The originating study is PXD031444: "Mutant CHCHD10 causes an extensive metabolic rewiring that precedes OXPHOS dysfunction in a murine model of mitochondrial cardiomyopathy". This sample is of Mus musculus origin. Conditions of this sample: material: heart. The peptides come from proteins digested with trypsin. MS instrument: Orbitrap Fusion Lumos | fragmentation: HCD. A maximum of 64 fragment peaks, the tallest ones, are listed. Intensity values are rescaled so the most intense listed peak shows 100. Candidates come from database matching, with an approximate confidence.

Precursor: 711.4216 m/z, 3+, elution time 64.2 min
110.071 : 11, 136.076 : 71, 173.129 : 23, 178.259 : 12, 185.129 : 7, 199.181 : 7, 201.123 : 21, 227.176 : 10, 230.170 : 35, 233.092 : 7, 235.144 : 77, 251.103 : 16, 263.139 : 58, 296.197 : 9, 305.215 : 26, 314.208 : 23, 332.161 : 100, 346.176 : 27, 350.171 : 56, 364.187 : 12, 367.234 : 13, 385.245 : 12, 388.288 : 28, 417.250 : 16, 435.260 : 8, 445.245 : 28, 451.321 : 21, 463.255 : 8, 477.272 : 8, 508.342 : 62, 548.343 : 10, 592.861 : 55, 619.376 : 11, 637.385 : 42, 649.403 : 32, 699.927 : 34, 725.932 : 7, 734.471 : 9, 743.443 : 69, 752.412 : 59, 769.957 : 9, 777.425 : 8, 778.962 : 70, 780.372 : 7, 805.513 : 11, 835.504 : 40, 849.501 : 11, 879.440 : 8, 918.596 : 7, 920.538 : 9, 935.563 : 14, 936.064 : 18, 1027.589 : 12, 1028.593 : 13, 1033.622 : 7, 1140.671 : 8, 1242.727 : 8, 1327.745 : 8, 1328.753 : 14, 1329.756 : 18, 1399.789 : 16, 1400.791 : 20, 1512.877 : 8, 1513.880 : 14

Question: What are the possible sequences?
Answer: {"VYSILASTLK[TMTpro]DEGK[TMTpro]": 0.99}

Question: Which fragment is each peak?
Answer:
332.161,b3-H2O
235.144,a2
136.076,imm. Y
778.962,y9^2+
743.443,y8^2+
508.342,y2
752.412,y4
263.139,b2
350.171,b3
592.861,y5^2+
637.385,y3
835.504,y10^2+
699.927,y7^2+
649.403,y6^2+
445.245,b4-H2O
346.176,int. YSI-H2O
305.215,cleaved tag
314.208,int. SIL
173.129,int. SI-CO
451.321,y1
201.123,int. SI
936.064,y12^2+ M+1
251.103,int. YS
935.563,y12^2+
385.245,int. SILA
364.187,int. YSI
619.376,y3-H2O
227.176,int. IL
296.197,int. SIL-H2O
734.471,int. STLK[TMTpro]
769.957,y9-H2O^2+
477.272,int. YSIL
435.260,a4
463.255,b4
185.129,int. LA
199.181,int. IL-CO
233.092,int. YS-H2O

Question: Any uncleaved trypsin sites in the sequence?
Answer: The peptide has 1, after K10.